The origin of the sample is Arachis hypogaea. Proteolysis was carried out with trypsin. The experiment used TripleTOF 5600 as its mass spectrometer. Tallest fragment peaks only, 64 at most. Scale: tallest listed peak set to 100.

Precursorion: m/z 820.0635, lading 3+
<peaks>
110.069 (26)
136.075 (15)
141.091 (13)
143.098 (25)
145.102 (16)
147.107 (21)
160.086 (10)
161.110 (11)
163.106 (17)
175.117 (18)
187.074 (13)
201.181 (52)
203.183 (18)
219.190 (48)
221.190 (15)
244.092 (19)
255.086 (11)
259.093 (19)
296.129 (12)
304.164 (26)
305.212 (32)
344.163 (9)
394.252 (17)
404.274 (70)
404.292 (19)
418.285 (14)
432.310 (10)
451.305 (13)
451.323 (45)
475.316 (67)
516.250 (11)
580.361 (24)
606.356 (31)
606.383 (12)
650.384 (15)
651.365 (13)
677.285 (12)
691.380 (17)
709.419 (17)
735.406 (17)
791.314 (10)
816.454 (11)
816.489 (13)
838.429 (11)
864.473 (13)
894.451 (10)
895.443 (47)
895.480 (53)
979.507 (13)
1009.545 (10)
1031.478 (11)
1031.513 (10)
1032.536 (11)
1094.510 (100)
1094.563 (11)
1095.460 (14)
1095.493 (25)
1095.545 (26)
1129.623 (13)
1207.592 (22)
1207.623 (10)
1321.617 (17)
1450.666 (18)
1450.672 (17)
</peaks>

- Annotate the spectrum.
  451.323: y1 +K[iTRAQ8plex], 580.361: y2 +E, 895.480: y5 +GEE, 404.274: b1 +[iTRAQ8plex]-V, 475.316: b2 +A, 606.356: b3 +M, 735.406: b4 +E, 1094.510: b7 +EDD, 1207.592: b8 +I, 1321.617: b9 +N, 1450.666: b10 +E, 691.380: y3-H2O, 305.212: tag ion

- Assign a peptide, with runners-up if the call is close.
  [iTRAQ8plex]-VAMEEDDINEIGEEEK[iTRAQ8plex]
Chance of being right: 99%

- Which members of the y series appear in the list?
  y1, y2 and y5.

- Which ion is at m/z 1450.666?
  m/z 1450.666 is labelled b10, which refers to the first 10 residues (VAMEEDDINE), charge 1+.

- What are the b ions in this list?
  b1, b2, b3, b4, b7, b8, b9 and b10.

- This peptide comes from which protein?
  CCHC-type domain-containing protein (Ahy_B04g070039, A0A444ZEA5), residues 1008 to 1023.